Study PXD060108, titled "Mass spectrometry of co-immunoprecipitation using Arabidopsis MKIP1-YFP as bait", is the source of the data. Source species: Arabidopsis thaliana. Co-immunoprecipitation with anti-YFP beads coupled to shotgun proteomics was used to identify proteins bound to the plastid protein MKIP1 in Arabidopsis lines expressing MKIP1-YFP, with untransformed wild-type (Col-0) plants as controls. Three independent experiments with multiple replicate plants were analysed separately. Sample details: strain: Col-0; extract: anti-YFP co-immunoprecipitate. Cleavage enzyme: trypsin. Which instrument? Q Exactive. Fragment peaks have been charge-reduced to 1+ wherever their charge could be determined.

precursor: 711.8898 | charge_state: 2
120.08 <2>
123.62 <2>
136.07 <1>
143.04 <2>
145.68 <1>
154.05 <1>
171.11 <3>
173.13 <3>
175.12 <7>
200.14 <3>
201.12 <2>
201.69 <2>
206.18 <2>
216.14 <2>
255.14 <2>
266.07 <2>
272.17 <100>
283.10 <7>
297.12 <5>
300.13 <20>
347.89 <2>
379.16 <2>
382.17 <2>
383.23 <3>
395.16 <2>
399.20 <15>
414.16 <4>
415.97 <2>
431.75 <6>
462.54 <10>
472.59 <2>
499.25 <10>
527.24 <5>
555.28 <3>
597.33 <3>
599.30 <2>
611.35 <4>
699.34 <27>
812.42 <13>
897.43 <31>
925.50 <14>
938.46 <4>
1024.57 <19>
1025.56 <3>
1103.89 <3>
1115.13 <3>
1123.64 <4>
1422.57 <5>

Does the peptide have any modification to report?
No, none.

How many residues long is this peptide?
Residue count: 14.

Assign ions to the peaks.
| m/z | ion |
|---|---|
| 175.12 | y1 +R |
| 272.17 | y2 +P |
| 555.28 | y5 +APD |
| 699.34 | y7 +GS |
| 812.42 | y8 +L |
| 925.50 | y9 +L |
| 1024.57 | y10 +V |
| 1123.64 | y11 +V |
| 300.13 | b3 +NGQ |
| 399.20 | b4 +V |
| 611.35 | b6 +VL |
| 255.14 | y2-NH3 |
| 283.10 | b3-NH3 |
| 382.17 | b4-NH3 |
| 171.11 | LG internal |

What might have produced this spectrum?
NGQVVLLGSAPDPR
How sure: 0.99
Close rivals: none found

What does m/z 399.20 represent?
Peak at m/z 399.20, assigned b4: the first 4 residues (NGQV), charge 1+.

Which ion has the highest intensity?
m/z: 272.17 | Ion: y2 | Description: the last 2 residues (PR), charge 1+

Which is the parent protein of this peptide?
Starch synthase 3, chloroplastic/amyloplastic (SS3, F4IAG2), residues 875 to 888 (shared; other genes: 4).

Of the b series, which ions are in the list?
b3, b4 and b6.